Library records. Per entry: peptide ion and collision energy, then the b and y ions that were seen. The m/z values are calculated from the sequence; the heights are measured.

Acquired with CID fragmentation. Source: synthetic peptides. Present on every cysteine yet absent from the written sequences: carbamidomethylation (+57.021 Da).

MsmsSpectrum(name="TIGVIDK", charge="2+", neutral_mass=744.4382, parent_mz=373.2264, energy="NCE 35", moz=np.array([215.139, 272.160, 531.314]), relInt=np.array([30, 1, 100]), annotation=["b2", "b3", "y5"])

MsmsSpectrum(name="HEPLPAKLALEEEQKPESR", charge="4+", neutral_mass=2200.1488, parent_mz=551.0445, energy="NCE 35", moz=np.array([175.119, 239.126, 244.627, 248.805, 258.482, 262.151, 267.109, 287.653, 308.674, 323.171, 357.550, 364.162, 372.704, 377.847, 387.219, 391.194, 400.564, 415.542, 437.225, 439.221, 443.761, 476.916, 477.246, 479.279, 486.593, 488.246, 501.746, 519.614, 529.279, 535.821, 543.293, 566.267, 574.298, 575.644, 600.343, 604.328, 613.339, 616.341, 622.810, 645.336, 647.342, 658.328, 664.864, 676.353, 688.704, 714.870, 729.385, 744.400, 773.430, 778.918, 793.415, 814.436, 857.462, 862.963, 873.442, 886.515, 919.505, 957.552, 970.510, 1002.485]), relInt=np.array([3, 6, 4, 13, 2, 16, 25, 3, 2, 2, 2, 9, 4, 2, 4, 3, 2, 4, 8, 3, 10, 6, 25, 7, 9, 46, 14, 10, 40, 35, 12, 10, 5, 39, 7, 6, 11, 9, 42, 100, 29, 72, 6, 6, 13, 67, 10, 7, 13, 13, 8, 5, 4, 30, 4, 4, 2, 1, 1, 2]), annotation=["y1", "b4^2", "y4^2", "y6^3", "b7^3", "y2", "b2", "b5^2", "y5^2", "b6^2", "b10^3", "b3", "y6^2", "y9^3", "b7^2", "y3", "b11^3", "y10^3", "y7^2", "y11^3", "b8^2", "y12^3", "b4", "b9^2", "b13^3", "y4", "y8^2", "y13^3", "b14^3", "b10^2", "y14^3", "y9^2", "b5", "y15^3", "b11^2", "b16^3", "y16^3", "y5", "y10^2", "b6", "b17^3", "y11^2", "b12^2", "b18^3", "y18^3", "y12^2", "b13^2", "y6", "b7", "y13^2", "b14^2", "y14^2", "b15^2", "y15^2", "y7", "b8", "y16^2", "b9", "b17^2", "y8"])

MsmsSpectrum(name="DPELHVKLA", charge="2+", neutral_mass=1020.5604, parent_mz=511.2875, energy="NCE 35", moz=np.array([203.139, 213.087, 331.234, 342.130, 405.248, 410.222, 430.302, 453.774, 455.214, 466.764, 567.361, 592.273, 680.445, 691.341, 809.488, 819.436]), relInt=np.array([4, 1, 5, 5, 3, 5, 4, 100, 5, 24, 8, 4, 5, 7, 2, 8]), annotation=["y2", "b2", "y3", "b3", "y7^2", "b7^2", "y4", "y8^2", "b4", "b8^2", "y5", "b5", "y6", "b6", "y7", "b7"])

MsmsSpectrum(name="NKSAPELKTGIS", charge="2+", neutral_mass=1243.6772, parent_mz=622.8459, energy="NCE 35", moz=np.array([219.134, 243.145, 276.155, 330.177, 370.701, 377.203, 401.214, 422.742, 434.748, 458.261, 485.272, 498.267, 505.298, 565.824, 570.325, 627.310, 740.394, 747.425, 844.477, 868.489, 915.515, 1002.547, 1139.642]), relInt=np.array([2, 25, 5, 12, 4, 12, 69, 8, 14, 25, 5, 20, 12, 16, 63, 3, 25, 11, 100, 13, 27, 56, 2]), annotation=["y2", "b2", "y3", "b3", "b7^2", "y4", "b4", "y8^2", "b8^2", "y9^2", "b9^2", "b5", "y5", "y11^2", "b11^2", "b6", "b7", "y7", "y8", "b8", "y9", "y10", "b11"])